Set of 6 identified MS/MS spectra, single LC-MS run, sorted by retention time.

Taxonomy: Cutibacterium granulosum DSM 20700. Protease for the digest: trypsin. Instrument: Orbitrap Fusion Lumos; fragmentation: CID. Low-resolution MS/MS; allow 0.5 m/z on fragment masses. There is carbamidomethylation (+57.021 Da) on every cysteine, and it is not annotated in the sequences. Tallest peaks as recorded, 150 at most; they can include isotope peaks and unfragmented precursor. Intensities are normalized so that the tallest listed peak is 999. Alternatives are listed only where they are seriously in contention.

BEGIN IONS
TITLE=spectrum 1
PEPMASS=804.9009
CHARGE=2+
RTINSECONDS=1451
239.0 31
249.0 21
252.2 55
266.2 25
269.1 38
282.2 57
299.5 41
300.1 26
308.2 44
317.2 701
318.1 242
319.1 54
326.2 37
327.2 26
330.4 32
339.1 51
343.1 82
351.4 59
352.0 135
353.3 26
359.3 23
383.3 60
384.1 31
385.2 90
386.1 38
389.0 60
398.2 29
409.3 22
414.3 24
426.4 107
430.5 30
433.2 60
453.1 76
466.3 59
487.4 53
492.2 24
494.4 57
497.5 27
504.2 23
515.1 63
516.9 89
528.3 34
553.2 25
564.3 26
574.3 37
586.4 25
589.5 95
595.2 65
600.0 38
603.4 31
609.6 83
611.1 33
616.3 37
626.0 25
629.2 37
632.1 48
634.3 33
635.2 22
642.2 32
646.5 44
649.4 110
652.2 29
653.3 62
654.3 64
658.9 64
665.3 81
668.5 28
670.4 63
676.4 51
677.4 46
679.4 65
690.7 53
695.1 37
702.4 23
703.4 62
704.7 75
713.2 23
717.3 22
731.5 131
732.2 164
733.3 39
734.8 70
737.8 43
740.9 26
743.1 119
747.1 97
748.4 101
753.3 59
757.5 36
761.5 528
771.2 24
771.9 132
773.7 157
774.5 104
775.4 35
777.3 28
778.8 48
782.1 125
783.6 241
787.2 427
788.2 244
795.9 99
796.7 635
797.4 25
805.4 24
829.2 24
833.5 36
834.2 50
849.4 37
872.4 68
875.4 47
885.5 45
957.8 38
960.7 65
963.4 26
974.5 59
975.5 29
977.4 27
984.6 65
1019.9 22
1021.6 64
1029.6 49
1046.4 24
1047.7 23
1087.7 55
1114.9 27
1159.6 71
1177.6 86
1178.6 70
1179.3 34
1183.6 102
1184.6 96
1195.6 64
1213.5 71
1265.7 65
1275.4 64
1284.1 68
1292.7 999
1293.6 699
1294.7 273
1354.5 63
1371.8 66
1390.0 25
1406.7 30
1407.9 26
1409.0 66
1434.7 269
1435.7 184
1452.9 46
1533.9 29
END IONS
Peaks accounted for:
* 317.2 = y3+
* 634.3 = y6+
* 849.4 = y8+
* 963.4 = y10+
* 1183.6 = y12+
* 426.4 = b4+
* 589.5 = b5+
* 646.5 = b6+
* 703.4 = b7+
* 1177.6 = b12+
* 1292.7 = b13+
* 1434.7 = b15+
* 414.3 = y4-H2O+
* 616.3 = y6-H2O+
* 1265.7 = y13-NH3+
* 409.3 = b4-NH3+
* 1029.6 = b11-NH3+
* 1159.6 = b12-H2O+
* 795.9 = precursor-H2O++
* 1178.6 = b12+ iso1
* 1184.6 = y12+ iso1
* 1293.6 = b13+ iso1
Candidates, best first: {"RVAVYGGGNTAMDAAR": "99%"}
Precursor mass error: +2.1 ppm

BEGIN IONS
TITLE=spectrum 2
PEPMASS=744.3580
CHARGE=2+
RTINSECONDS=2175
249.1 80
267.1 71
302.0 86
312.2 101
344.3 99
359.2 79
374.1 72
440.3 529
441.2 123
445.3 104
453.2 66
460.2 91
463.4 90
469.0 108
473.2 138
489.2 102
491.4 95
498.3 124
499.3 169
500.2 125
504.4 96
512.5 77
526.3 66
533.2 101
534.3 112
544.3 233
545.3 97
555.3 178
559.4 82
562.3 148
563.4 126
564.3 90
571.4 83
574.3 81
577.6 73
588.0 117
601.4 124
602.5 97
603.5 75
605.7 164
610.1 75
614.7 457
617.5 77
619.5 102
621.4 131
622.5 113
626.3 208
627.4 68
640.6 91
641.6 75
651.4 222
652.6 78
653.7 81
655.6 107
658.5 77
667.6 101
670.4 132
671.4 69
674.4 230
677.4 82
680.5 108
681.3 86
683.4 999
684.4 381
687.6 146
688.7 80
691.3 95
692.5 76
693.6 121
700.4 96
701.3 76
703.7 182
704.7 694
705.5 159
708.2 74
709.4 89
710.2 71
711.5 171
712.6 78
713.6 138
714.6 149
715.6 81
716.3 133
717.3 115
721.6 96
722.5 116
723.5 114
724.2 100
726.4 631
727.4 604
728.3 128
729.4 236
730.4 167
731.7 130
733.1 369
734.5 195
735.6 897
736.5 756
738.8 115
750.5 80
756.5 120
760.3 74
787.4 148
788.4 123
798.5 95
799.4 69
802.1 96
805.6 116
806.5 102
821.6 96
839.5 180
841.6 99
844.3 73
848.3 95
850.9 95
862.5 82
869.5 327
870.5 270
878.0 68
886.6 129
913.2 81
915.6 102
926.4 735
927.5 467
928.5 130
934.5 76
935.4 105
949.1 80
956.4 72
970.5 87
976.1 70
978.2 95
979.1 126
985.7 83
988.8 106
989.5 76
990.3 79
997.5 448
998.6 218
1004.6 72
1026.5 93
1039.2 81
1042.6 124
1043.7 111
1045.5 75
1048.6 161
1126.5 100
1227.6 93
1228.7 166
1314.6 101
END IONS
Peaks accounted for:
* 312.2 = y2+
* 440.3 = y4+
* 555.3 = y5+
* 626.3 = y6+
* 683.4 = y7+
* 869.5 = y8+
* 926.4 = y9+
* 997.5 = y10+
* 1126.5 = y11+
* 1227.6 = y12+
* 614.7 = y12++
* 491.4 = b4+
* 562.3 = b5+
* 862.5 = b8+
* 1048.6 = b10+
* 344.3 = b3-H2O+
* 473.2 = b4-H2O+
* 544.3 = b5-H2O+
* 601.4 = b6-H2O+
* 534.3 = a5+
* 735.6 = precursor-H2O++
* 441.2 = y4+ iso1
* 545.3 = b5-H2O+ iso1
* 627.4 = y6+ iso1
* 684.4 = y7+ iso1
* 927.5 = y9+ iso1
* 998.6 = y10+ iso1
Candidates, best first: {"FLTEAGWGADGAHR": "99%"}
Precursor mass error: +4.1 ppm

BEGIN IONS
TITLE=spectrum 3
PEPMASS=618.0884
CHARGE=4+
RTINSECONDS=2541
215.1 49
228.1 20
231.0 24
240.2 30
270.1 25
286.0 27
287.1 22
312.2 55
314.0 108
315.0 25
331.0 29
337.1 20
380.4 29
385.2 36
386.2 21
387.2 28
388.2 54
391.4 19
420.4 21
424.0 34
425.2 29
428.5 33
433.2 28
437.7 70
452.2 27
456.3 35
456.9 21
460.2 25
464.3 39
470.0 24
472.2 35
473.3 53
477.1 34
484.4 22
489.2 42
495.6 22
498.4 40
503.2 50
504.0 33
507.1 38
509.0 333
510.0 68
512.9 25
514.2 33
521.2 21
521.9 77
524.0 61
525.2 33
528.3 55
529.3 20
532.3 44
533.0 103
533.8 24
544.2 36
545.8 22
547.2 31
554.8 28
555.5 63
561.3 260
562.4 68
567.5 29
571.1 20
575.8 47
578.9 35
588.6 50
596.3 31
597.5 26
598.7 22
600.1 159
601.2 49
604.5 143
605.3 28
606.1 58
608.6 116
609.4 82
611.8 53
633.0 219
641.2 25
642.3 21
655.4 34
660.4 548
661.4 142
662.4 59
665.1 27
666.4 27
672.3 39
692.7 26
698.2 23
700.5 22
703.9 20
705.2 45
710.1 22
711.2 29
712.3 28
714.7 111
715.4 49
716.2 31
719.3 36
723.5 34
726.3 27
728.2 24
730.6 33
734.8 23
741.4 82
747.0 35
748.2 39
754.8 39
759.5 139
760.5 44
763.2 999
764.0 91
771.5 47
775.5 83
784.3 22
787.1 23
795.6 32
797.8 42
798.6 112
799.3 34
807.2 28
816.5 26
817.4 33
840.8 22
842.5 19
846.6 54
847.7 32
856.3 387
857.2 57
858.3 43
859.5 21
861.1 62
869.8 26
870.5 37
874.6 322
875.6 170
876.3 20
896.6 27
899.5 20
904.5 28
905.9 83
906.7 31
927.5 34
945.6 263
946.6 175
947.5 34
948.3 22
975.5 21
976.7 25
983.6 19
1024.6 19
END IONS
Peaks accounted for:
* 604.5 = y12++
* 633.0 = y13++
* 714.7 = y14++
* 763.2 = y15++
* 509.0 = y15+++
* 798.6 = y16++
* 533.0 = y16+++
* 856.3 = y17++
* 905.9 = y18++
* 561.3 = b5+
* 660.4 = b6+
* 759.5 = b7+
* 874.6 = b8+
* 945.6 = b9+
* 741.4 = b7-H2O+
* 562.4 = b5+ iso1
* 661.4 = b6+ iso1
* 760.5 = b7+ iso1
* 875.6 = b8+ iso1
* 946.6 = b9+ iso1
Candidates, best first: {"KFDAVVVDAPYGVVHAATSRPAAK": "99%"}
Precursor mass error: +2.8 ppm

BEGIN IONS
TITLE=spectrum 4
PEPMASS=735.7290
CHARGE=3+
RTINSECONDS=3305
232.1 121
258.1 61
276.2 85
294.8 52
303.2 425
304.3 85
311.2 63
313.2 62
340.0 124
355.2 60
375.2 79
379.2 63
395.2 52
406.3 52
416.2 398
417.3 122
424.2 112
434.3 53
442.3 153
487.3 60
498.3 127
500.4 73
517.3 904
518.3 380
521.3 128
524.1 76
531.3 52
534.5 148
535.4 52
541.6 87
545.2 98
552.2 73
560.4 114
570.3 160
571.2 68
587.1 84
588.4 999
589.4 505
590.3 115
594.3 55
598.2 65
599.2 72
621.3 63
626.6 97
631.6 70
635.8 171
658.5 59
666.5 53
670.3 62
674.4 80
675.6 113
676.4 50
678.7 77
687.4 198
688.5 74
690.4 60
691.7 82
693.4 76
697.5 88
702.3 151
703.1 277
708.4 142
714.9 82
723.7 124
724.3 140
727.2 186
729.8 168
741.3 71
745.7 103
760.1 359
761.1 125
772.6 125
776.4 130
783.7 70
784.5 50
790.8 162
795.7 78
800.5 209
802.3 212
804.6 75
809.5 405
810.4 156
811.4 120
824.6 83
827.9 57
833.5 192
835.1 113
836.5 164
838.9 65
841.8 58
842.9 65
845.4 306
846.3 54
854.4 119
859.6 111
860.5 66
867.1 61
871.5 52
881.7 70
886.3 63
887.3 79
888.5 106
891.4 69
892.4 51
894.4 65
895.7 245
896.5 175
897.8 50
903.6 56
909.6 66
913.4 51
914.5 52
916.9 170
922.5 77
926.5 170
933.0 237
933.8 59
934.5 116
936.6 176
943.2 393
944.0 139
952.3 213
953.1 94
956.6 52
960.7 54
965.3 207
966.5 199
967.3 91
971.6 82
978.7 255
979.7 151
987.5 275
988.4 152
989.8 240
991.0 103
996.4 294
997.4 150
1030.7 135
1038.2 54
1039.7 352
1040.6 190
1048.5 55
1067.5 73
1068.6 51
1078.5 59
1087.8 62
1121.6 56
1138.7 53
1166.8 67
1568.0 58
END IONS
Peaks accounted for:
* 232.1 = y2+
* 303.2 = y3+
* 416.2 = y4+
* 517.3 = y5+
* 588.4 = y6+
* 687.4 = y7+
* 802.3 = y8+
* 888.5 = y17++
* 916.9 = y18++
* 531.3 = b6+
* 926.5 = b10+
* 760.1 = b15++
* 809.5 = b16++
* 845.4 = b17++
* 895.7 = b18++
* 355.2 = b4-H2O+
* 697.5 = b8-H2O+
* 800.5 = b16-H2O++
* 943.2 = b19-H2O++
* 978.7 = b20-H2O++
* 702.3 = b14++ or y21+++
* 952.3 = b19++ or y19++
* 729.8 = precursor-H2O+++
* 417.3 = y4+ iso1
* 518.3 = y5+ iso1
* 589.4 = y6+ iso1
* 688.5 = y7+ iso1
Candidates, best first: {"TLSAGTLANPSKFDDVATLAGR": "90%"}
Precursor mass error: +9.7 ppm
Protein's organism: Cutibacterium granulosum

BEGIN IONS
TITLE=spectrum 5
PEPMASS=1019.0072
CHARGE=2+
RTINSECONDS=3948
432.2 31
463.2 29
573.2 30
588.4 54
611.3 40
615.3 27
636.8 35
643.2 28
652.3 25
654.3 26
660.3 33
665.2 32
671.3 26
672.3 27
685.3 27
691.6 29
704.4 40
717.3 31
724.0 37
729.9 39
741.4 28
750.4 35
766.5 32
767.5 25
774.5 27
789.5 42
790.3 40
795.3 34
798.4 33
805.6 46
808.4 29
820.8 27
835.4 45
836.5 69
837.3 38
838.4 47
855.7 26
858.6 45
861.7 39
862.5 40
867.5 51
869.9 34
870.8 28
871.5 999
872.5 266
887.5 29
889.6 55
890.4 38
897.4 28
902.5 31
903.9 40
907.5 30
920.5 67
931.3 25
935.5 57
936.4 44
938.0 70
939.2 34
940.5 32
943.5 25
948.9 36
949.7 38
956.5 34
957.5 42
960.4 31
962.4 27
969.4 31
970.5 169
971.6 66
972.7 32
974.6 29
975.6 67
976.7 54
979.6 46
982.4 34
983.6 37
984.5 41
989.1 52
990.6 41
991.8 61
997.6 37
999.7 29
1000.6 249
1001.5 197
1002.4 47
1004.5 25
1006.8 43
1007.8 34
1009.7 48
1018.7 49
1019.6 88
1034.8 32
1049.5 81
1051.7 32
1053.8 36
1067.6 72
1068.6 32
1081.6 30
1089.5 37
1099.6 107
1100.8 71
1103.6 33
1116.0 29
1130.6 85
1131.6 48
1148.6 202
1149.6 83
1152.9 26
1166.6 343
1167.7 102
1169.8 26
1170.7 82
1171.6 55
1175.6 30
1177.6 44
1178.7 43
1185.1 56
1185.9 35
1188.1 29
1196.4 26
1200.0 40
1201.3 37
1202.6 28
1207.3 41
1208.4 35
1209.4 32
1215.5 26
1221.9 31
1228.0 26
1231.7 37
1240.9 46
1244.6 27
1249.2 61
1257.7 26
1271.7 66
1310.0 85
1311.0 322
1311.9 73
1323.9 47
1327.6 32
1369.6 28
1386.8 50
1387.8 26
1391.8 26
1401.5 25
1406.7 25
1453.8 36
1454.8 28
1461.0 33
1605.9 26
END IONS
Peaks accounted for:
* 432.2 = y4+
* 588.4 = y6+
* 774.5 = y8+
* 871.5 = y9+
* 970.5 = y10+
* 1099.6 = y11+
* 1170.7 = y12+
* 1271.7 = y13+
* 1386.8 = y14+
* 463.2 = b4+
* 766.5 = b7+
* 867.5 = b8+
* 1067.6 = b10+
* 1166.6 = b11+
* 1605.9 = b16+
* 1081.6 = y11-H2O+
* 920.5 = b9-H2O+
* 1049.5 = b10-H2O+
* 1148.6 = b11-H2O+
* 872.5 = y9+ iso1
* 971.6 = y10+ iso1
* 1068.6 = b10+ iso1
* 1100.8 = y11+ iso1
* 1149.6 = b11-H2O+ iso1
* 1167.7 = b11+ iso1
* 1171.6 = y12+ iso1
* 1387.8 = y14+ iso1
Candidates, best first: {"TTLFGMDTAEVPADGVVTGR": "90%"}
Precursor mass error: +5.6 ppm
Protein's organism: Cutibacterium granulosum

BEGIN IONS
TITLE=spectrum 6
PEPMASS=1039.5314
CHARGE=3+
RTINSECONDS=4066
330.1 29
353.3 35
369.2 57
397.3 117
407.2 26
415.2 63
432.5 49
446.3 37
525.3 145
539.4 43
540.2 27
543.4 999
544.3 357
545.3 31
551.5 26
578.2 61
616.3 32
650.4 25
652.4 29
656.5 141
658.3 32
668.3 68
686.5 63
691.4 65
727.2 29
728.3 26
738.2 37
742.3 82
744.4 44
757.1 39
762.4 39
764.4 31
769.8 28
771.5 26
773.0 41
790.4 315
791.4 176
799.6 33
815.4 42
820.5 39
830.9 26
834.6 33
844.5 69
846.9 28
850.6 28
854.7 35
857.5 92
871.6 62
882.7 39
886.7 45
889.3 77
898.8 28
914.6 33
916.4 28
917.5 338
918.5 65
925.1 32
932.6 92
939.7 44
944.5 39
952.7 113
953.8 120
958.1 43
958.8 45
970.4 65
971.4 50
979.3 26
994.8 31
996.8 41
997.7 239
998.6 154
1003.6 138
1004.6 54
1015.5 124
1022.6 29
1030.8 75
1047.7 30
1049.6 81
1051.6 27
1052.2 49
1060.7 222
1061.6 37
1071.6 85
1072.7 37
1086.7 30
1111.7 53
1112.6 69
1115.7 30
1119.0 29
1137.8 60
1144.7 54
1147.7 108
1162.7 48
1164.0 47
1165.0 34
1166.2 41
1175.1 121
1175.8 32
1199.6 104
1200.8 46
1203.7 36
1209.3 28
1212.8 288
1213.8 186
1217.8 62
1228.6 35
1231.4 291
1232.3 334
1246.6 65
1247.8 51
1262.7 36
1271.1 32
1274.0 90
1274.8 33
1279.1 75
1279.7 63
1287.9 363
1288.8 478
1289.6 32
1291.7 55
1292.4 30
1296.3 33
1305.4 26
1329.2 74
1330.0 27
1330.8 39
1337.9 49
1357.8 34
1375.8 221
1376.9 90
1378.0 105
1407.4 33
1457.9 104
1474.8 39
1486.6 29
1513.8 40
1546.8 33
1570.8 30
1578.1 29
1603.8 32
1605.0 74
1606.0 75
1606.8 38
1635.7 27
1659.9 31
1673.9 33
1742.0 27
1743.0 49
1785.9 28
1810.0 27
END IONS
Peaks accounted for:
* 446.3 = y4+
* 543.4 = y5+
* 656.5 = y6+
* 997.7 = y9+
* 1111.7 = y10+
* 1212.8 = y11+
* 1375.8 = y12+
* 1659.9 = y14+
* 1115.7 = y19++
* 691.4 = b5+
* 790.4 = b6+
* 1071.6 = b9+
* 1457.9 = b12+
* 1742.0 = b14+
* 1003.6 = b16++
* 1060.7 = b17++
* 1231.4 = b20++
* 1287.9 = b21++
* 525.3 = y5-H2O+
* 1357.8 = y12-H2O+
* 544.3 = y5+ iso1
* 791.4 = b6+ iso1
* 998.6 = y9+ iso1
* 1072.7 = b9+ iso1
* 1376.9 = y12+ iso1
Candidates, best first: {"YREEIVPALQEEFHYTNPMLIPGLEK": "99%"}
Precursor mass error: +1.1 ppm
Protein's organism: Cutibacterium granulosum